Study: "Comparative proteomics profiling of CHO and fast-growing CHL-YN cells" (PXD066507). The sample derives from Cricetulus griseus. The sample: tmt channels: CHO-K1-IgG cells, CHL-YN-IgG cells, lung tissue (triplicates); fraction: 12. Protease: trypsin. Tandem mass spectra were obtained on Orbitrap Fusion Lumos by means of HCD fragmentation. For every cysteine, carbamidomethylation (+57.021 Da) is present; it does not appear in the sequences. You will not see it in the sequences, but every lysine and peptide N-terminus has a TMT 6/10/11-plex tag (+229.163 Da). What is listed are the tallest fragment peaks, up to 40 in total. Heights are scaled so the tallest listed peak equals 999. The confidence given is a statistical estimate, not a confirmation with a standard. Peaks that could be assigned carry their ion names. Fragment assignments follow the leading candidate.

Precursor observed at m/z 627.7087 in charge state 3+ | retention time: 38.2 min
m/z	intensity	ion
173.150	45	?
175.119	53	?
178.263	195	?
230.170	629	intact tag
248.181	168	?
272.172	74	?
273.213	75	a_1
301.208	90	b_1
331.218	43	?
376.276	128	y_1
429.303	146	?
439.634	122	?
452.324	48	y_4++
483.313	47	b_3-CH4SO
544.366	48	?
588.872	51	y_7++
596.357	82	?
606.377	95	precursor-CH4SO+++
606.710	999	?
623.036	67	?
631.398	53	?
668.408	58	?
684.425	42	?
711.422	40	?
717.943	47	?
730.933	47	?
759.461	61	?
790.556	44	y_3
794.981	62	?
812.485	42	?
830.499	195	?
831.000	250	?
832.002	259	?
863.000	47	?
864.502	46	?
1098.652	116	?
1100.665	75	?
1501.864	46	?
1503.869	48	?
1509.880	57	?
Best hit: AM[Oxidation]VASGSELGKK (90%)
Molecular formula: C73[13C]12H148N17[15N]3O24S; Bond coverage: 5 of 11; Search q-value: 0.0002; Measured neutral mass: 1880.104 Da